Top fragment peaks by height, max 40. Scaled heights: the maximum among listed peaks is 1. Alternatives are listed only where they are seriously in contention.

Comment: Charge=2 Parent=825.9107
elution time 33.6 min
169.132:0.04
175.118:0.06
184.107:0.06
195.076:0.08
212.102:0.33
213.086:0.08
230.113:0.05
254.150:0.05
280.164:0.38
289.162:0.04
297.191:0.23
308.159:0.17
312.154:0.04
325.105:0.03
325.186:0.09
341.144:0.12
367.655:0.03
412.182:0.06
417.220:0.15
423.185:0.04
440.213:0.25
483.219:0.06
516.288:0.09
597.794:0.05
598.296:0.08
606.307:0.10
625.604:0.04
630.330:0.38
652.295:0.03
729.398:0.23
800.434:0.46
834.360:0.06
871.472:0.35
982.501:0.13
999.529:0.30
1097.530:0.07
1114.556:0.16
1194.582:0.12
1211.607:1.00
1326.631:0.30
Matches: {"(+26.02)-QGIDPDQAAVNVQNR": 0.50}
Observed mass: 1649.807 Da
What each peak is:
175.12,y1
184.11,a2
195.08,b2-NH3
212.10,b2
213.09,internal DP
289.16,y2
297.19,a3
308.16,b3-NH3
325.19,b3
341.14,internal PDQ
412.18,internal PDQA
417.22,y3
423.19,b4-NH3
440.21,b4
483.22,internal PDQAA
516.29,y4
597.79,y11-NH3^2
606.31,y11^2
630.33,y5
652.30,b6
729.40,y6
800.43,y7
834.36,b8-NH3
871.47,y8
982.50,y9-NH3
999.53,y9
1097.53,y10-NH3
1114.56,y10
1194.58,y11-NH3
1211.61,y11
1326.63,y12

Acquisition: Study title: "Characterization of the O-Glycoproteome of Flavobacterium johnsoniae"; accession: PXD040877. The sample originates from Flavobacterium johnsoniae UW101. Sample details: strain: UW101; extract: SDS-PAGE gel bands, trypsin digest. Protein cleavage by trypsin. Mass spectrometer used: Orbitrap Fusion Lumos.